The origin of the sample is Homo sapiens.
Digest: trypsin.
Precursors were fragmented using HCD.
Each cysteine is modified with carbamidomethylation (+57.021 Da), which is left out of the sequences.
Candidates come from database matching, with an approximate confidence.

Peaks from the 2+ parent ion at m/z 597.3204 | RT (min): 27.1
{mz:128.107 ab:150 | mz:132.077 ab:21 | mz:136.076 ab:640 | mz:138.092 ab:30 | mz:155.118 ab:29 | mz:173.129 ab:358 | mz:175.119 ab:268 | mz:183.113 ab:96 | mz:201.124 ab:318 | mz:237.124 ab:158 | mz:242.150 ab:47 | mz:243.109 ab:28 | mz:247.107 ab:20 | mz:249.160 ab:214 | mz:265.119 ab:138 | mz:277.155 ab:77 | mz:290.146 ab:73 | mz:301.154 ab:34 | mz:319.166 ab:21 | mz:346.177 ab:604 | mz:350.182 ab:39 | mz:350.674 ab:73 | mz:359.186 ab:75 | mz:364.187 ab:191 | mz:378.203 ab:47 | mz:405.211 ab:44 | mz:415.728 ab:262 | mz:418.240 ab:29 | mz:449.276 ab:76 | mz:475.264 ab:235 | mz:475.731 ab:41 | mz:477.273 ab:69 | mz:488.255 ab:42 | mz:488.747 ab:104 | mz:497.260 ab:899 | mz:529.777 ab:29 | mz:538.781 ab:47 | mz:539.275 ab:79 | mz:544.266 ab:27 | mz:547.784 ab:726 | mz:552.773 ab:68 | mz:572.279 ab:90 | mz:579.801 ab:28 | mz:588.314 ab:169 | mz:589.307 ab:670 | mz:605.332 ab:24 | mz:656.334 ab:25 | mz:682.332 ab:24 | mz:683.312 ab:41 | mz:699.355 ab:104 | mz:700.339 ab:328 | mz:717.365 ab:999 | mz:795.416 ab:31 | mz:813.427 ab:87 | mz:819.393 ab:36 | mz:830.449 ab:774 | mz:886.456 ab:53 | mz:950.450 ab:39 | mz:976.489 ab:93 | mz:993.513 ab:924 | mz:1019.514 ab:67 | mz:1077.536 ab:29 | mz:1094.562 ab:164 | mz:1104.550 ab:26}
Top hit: VTYLQNGKDR
Reliability: confident
Bond coverage: 9 of 9 | Organism: Homo sapiens
Annotation: 136.076 imm. Y | 173.129 a2 | 175.119 y1 | 183.113 b2-H2O | 201.124 b2 | 237.124 internal TY-CO | 242.150 internal LQ | 243.109 internal QN | 247.107 internal TY-H2O | 249.160 internal YL-CO | 265.119 internal TY | 277.155 internal YL | 290.146 y2 | 346.177 b3-H2O | 350.182 y6-H2O++ | 350.674 y6-NH3++ | 359.186 y6++ | 364.187 b3 | 378.203 internal TYL | 405.211 internal YLQ | 415.728 y7++ | 418.240 y3 | 449.276 a4 | 475.264 y4 | 477.273 b4 | 488.255 y8-H2O++ | 488.747 y8-NH3++ | 497.260 y8++ | 538.781 y9-H2O++ | 539.275 y9-NH3++ | 547.784 y9++ | 572.279 y5-NH3 | 588.314 p-H2O++ | 589.307 y5 | 605.332 b5 | 699.355 y6-H2O | 700.339 y6-NH3 | 717.365 y6 | 813.427 y7-NH3 | 830.449 y7 | 976.489 y8-NH3 | 993.513 y8 | 1019.514 b9 | 1077.536 y9-NH3 | 1094.562 y9